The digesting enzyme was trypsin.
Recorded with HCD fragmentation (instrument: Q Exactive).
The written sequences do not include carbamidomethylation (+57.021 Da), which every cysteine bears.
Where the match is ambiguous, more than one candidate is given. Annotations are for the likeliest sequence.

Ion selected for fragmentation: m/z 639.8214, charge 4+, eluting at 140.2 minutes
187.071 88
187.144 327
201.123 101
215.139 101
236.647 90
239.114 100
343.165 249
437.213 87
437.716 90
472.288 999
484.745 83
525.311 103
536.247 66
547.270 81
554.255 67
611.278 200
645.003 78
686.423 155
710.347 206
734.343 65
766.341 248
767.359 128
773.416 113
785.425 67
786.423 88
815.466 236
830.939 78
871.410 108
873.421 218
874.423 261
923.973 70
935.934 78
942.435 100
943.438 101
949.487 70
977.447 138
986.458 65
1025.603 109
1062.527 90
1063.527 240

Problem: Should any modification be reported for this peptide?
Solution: No modification to report.

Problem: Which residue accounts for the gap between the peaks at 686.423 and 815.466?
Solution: A residue mass of 129.043, that of glutamate (E), matches the observed gap of 129.043.

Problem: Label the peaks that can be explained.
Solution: 187.071 int GE | 187.144 int TI-28 | 201.123 int SI | 215.139 int TI | 236.647 y_4^2 | 239.114 b_2 | 472.288 y_4 | 536.247 b_5-18 | 554.255 b_5 | 611.278 b_6 | 686.423 y_6 | 710.347 b_7 | 766.341 b_15^2 | 767.359 b_8 | 773.416 y_14^2 | 815.466 y_7 | 830.939 y_15^2 | 871.410 b_17^2 | 923.973 y_17^2 | 935.934 b_18^2 | 977.447 b_19-18^2 | 986.458 b_19^2 | 1025.603 y_9

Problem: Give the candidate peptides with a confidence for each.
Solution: THDSIGVGEDGPTHQPIETIPSLR
Est. probability: 0.99

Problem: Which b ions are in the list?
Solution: b2, b5, b6, b7, b8, b15, b17, b18 and b19.

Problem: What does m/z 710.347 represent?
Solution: The peak at m/z 710.347 is assigned to b_7, which represents the first 7 residues (THDSIGV), charge 1+.

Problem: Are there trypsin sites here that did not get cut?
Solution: Zero.